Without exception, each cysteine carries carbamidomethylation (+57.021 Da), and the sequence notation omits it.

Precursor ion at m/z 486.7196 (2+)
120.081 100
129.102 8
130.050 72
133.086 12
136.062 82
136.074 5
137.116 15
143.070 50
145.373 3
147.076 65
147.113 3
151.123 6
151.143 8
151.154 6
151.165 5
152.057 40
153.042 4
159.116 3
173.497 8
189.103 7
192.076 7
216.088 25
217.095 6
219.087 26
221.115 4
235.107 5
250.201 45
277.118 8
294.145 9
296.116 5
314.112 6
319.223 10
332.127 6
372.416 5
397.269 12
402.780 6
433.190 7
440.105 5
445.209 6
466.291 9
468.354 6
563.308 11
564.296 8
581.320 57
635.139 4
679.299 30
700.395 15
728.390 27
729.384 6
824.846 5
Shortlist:
1. K(+8.01)LS(+79.97)FDFQ (near certain)
PTMs: a heavy SILAC label on K1 and phosphorylation on S3; Formula: C36[13C]6H62N7[15N]2O15P; Monoisotopic mass: 971.4245 Da; Intensity explained: 50%; Bond coverage: 3 of 6; Protein match: Tryptophan--tRNA ligase, cytoplasmic (WARS1, P23381); Species: Homo sapiens; Observed mass: 971.425 Da; Order taken from the database: K1-L2, S3-D5
Marked peaks: 120.081 = imm F; 130.050 = y1-NH3; 147.076 = y1; 250.201 = b2; 277.118 = y2-NH3; 294.145 = y2; 319.223 = b3-H3PO4; 466.291 = b4-H3PO4; 581.320 = b5-H3PO4; 679.299 = b5; 728.390 = b6-H3PO4; 729.384 = b6-H3PO4 M+1

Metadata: Sample species: Homo sapiens. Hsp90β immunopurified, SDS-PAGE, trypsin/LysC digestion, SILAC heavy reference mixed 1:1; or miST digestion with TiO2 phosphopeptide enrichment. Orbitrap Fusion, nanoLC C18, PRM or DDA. For these measurements the instrument was Orbitrap Fusion.